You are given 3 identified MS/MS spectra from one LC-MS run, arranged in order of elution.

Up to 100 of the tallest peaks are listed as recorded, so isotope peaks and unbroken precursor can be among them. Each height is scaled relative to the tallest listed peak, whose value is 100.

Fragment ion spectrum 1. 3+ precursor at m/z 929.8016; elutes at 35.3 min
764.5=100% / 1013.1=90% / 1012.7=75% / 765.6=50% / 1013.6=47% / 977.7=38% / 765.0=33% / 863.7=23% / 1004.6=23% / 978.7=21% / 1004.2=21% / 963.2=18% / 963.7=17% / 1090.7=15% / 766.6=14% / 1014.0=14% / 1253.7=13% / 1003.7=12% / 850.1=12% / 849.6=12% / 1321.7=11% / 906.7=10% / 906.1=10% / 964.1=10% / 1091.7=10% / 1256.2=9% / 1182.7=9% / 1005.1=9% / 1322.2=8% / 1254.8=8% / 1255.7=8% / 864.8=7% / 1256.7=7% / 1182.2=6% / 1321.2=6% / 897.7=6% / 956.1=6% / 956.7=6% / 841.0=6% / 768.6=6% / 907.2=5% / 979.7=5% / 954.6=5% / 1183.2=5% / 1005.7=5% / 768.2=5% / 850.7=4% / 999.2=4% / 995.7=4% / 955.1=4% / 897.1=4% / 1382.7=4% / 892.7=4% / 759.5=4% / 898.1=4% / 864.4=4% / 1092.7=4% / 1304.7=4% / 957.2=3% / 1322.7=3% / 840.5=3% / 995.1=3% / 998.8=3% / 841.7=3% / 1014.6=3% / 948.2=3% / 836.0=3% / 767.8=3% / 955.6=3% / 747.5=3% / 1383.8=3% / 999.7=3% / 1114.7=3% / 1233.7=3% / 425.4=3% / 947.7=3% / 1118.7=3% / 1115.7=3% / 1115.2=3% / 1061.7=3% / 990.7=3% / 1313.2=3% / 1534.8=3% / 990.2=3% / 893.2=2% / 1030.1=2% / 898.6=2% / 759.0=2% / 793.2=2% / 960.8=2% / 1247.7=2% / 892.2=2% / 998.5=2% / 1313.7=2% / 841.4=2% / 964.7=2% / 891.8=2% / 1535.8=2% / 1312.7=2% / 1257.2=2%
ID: IGIEHLGNVAGGDATEYLNVPNQFMK
Confidence in the match: good, 90%
Cleavages seen: 12 of 25
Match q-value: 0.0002
Source protein: Aminopeptidase (Blon_0356, B7GMX4)
Residues: 279-304
What each peak is:
* 425.4 = y3
* 764.5 = y6
* 768.2 = b16^2
* 849.6 = b17^2
* 863.7 = y7
* 906.1 = b18^2
* 963.2 = b19^2
* 977.7 = y8 or y18^2
* 1003.7 = b20-18^2
* 1004.6 = b10
* 1012.7 = b20^2
* 1061.7 = b11
* 1090.7 = y9
* 1091.7 = y9 M+1
* 1118.7 = b12
* 1233.7 = b13
* 1253.7 = y10
* 1254.8 = y10 M+1
* 1304.7 = b14
* 1382.7 = y11
* 1383.8 = y11 M+1
* 1534.8 = b16
* 1535.8 = b16 M+1

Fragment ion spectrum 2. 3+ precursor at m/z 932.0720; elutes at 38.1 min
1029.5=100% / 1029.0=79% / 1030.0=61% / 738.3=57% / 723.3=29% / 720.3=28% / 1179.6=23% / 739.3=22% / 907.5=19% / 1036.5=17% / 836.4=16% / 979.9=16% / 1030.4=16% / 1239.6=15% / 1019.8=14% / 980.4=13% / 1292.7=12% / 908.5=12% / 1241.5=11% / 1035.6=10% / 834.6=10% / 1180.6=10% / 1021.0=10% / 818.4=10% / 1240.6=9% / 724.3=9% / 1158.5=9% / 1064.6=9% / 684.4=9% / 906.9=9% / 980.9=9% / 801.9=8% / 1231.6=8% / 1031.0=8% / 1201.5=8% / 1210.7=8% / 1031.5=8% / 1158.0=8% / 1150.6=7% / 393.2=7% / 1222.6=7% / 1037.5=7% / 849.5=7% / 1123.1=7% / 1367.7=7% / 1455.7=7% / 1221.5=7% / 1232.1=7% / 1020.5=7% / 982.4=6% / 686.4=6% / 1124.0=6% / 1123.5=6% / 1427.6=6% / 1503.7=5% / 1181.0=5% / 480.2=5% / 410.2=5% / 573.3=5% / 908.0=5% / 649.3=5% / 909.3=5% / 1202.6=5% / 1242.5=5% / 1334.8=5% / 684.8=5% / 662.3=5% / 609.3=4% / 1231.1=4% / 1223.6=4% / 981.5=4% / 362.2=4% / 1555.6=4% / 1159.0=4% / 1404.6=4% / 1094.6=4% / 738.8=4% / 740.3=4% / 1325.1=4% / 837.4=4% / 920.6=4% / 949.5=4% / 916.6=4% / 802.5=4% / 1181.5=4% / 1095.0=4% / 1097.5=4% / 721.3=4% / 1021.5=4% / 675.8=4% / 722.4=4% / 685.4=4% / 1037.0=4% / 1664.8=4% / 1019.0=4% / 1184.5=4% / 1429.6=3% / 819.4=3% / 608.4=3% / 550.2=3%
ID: DAFTDGMPFDGSSVQGFQAINESDMK
Confidence in the match: firm, 99%
Cleavages seen: 16 of 25
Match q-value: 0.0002
Source protein: Glutamine synthetase (Blon_1893, B7GTQ8)
Residues: 46-71
What each peak is:
* 362.2 = y6^2
* 393.2 = y3
* 480.2 = y4
* 550.2 = b5
* 609.3 = y5
* 684.4 = y12^2
* 720.3 = b7-18
* 721.3 = b7-18 M+1
* 723.3 = y6
* 724.3 = y6 M+1
* 738.3 = b7
* 818.4 = y7-18 or b8-17
* 836.4 = y7
* 837.4 = y7 M+1
* 849.5 = y16^2
* 906.9 = y17^2
* 907.5 = y8
* 979.9 = b19^2
* 982.4 = b9
* 1029.0 = y19^2
* 1035.6 = y9
* 1036.5 = b20^2
* 1094.6 = y20^2
* 1097.5 = b10
* 1123.1 = y21^2
* 1158.5 = b22^2
* 1231.1 = y23^2
* 1239.6 = y11
* 1240.6 = y11 M+1
* 1241.5 = b12
* 1242.5 = b12 M+1
* 1367.7 = y12
* 1427.6 = b14
* 1555.6 = b15

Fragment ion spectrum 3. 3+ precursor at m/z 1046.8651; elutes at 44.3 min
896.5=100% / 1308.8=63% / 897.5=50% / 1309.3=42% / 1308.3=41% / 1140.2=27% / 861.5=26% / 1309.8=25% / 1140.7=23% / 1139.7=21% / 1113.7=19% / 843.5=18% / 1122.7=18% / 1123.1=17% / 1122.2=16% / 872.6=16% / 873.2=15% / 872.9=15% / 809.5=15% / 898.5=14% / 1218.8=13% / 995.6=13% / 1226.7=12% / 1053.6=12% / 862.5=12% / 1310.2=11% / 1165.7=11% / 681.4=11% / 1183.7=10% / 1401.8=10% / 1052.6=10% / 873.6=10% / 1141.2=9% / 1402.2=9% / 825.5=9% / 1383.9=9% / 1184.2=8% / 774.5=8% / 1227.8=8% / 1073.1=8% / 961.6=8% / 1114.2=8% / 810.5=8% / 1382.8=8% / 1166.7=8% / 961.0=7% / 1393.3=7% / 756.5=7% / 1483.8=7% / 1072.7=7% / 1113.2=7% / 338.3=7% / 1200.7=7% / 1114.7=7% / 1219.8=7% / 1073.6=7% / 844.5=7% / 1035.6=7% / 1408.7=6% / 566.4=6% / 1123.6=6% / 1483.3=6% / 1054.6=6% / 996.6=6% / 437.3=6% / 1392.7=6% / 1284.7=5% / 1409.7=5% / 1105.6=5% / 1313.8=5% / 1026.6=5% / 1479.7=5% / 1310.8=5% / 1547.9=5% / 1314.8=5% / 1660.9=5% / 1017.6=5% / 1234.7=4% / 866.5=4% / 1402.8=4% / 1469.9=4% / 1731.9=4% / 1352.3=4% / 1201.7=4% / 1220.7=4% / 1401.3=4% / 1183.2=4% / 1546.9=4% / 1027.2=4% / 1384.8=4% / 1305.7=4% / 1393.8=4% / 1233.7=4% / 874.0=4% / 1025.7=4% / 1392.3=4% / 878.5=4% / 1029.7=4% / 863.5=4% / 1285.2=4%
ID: LEITDTTSPFLSQLLADQLGVSQDEVYR
Confidence in the match: firm, 99%
Cleavages seen: 18 of 27
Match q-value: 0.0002
Source protein: Polyphosphate kinase (ppk, B7GNN0)
Residues: 303-330
What each peak is:
* 437.3 = y3
* 566.4 = y4
* 681.4 = y5
* 756.5 = b7-18
* 774.5 = b7
* 809.5 = y6
* 810.5 = y6 M+1
* 843.5 = b8-18
* 844.5 = b8-18 M+1
* 861.5 = b8
* 862.5 = b8 M+1
* 878.5 = y7-18
* 896.5 = y7
* 897.5 = y7 M+1
* 961.0 = y17^2
* 995.6 = y8
* 996.6 = y8 M+1
* 1017.6 = y18^2
* 1052.6 = y9
* 1072.7 = b20^2
* 1105.6 = b10
* 1113.2 = b21-18^2
* 1122.2 = b21^2
* 1139.7 = y20^2
* 1165.7 = y10
* 1166.7 = y10 M+1
* 1183.2 = y21^2
* 1200.7 = b11-18
* 1201.7 = b11-18 M+1
* 1218.8 = b11
* 1219.8 = b11 M+1
* 1233.7 = y22^2
* 1305.7 = b12
* 1401.3 = b26^2
* 1408.7 = y12
* 1409.7 = y12 M+1
* 1479.7 = y13
* 1546.9 = b14
* 1547.9 = b14 M+1

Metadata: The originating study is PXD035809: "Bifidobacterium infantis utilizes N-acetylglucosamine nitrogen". The study covers Bifidobacterium longum subsp. infantis and Bifidobacterium longum subsp. infantis ATCC 15697 = JCM 1222 = DSM 20088. Sample conditions: strain: ATCC 15697 (UMA 272); material: cells; medium: modified MRS with L-cysteine 0.03% only; time: mid-exponential phase. Cleaved with trypsin. Acquired on Orbitrap Fusion. The fragment scans are low resolution (about ±0.5 m/z).